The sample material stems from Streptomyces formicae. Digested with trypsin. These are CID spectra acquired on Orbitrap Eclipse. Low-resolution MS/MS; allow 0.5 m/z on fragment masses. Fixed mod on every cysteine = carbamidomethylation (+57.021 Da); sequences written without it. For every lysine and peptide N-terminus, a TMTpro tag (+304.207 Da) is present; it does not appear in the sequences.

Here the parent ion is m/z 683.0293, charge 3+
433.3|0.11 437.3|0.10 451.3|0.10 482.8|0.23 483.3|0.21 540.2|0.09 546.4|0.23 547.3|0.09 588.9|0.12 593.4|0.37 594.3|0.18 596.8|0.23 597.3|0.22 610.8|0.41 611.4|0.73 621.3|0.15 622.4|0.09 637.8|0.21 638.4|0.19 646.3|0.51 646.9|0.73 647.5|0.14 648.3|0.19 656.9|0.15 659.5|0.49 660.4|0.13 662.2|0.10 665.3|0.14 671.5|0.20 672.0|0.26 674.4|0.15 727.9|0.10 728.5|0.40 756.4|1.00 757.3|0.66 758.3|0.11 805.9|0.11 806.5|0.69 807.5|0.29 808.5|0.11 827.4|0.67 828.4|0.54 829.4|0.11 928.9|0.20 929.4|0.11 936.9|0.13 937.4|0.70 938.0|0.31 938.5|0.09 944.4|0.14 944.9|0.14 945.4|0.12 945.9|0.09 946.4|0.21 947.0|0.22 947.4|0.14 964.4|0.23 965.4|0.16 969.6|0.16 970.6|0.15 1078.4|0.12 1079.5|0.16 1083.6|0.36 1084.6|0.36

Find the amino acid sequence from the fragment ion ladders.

From precursor m/z 683.0293 and charge 3+, the neutral mass comes to 2046.066 Da.

We read the y series from the C-terminus, starting from water plus a proton (19.018):
y? 437.3: +418.3 = a stretch that the mass alone does not identify
y? 593.4: +156.1 = a gap consistent with R, or G + V
y? 756.4: +163.0 = Y
y? 827.4: +71.0 = A
y? 964.4: +137.0 = H
Step from the final y ion to the whole peptide (MH+): 1082.7 = a stretch that the mass alone does not identify

b-ion series, N-terminus onward, starting at 1.007 (a proton):
b1 433.3: +432.3 = Q with the terminal +304.21
b2 546.4: +113.1 = L/I
b3 659.5: +113.1 = L/I
b4 806.5: +147.0 = F
b5 969.6: +163.1 = Y
b6 1083.6: +114.0 = N

Reading, N- to C-terminus: QLLFYNHAY<156.1><418.3> (unresolved stretches are given as masses). Mass does not tell L from I, so L stands for either.

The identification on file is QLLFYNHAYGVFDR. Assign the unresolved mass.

Gap 156.1 -> GV (156.090)
Gap 418.3 -> FDR (418.196)
Calculated mass 2046.065 Da; observed 2046.066 Da.

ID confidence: 99%
Fragment assignments:
ion	m/z
y3	437.3
y5	593.4
y6	756.4
y7	827.4
y8	964.4
y8^2	482.8
y9^2	540.2
y10^2	621.3
b1	433.3
b2	546.4
b3	659.5
b4	806.5
b5	969.6
b6	1083.6
b7^2	610.8
b8^2	646.9
b9^2	727.9
b11^2	805.9
b13^2	937.4
b2 isotope	547.3
y5 isotope	594.3
b3 isotope	660.4
b4 isotope	807.5
y8 isotope	965.4